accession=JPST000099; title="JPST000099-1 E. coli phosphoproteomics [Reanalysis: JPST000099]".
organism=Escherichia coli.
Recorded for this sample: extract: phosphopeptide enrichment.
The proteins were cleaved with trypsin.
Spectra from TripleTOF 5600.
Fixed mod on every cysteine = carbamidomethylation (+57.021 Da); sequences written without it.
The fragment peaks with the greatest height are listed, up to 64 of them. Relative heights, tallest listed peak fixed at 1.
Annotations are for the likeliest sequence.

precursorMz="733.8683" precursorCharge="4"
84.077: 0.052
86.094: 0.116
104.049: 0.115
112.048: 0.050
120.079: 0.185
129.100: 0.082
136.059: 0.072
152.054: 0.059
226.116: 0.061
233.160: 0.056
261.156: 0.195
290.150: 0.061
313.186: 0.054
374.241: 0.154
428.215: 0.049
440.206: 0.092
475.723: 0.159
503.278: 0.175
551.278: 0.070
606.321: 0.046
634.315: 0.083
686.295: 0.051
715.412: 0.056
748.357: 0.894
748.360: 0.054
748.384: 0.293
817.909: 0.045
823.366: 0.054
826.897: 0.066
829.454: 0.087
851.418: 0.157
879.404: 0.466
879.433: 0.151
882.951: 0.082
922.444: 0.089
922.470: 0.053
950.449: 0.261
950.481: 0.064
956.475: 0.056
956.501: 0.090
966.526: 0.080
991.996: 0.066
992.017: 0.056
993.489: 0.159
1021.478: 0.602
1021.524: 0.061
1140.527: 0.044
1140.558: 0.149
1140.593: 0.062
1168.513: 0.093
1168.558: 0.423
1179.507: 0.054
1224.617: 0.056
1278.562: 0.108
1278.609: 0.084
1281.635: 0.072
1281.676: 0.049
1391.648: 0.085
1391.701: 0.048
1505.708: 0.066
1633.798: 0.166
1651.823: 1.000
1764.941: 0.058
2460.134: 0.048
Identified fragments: 261.156: y2 +NK, 374.241: y3 +L, 715.412: y6 +NQV, 829.454: y7 +N, 966.526: y8 +H, 1224.617: y10 +EE, 1651.823: y14, 551.278: y14+++, 882.951: y15++ +I, 956.475: y16++ +F, 991.996: y17++ +A, 503.278: b5, 634.315: b6 +M, 748.357: b8 +GG, 879.404: b9 +M, 440.206: b9++, 950.449: b10 +A, 475.723: b10++, 1021.478: b11 +A, 1168.558: b12 +F, 1281.635: b13 +I, 2460.134: b23, 1633.798: y14-H2O, 817.909: y14-NH3++, 606.321: a6, 922.444: a10, 993.489: a11, 1140.558: a12, 290.150: int AFA, 428.215: int PSKD, 86.094: immonium L/I, 120.079: immonium F
Top candidate: RGAFAMGGMAAFIPSKDEEHNNQVLNK, probability 99%
Chemical formula: C126H198N38O39S2 | Monoisotopic mass: 2931.4120 Da | Precursor error: +10.9 ppm | Explained intensity: 71% | Backbone bonds with an ion: 15 of 26 | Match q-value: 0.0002 | From protein: Malate synthase A (aceB, P08997) | Measured neutral mass: 2931.444 Da | Order not fixed by the main ion series: R1-A5, P14-D17, N22-Q23, N26-K27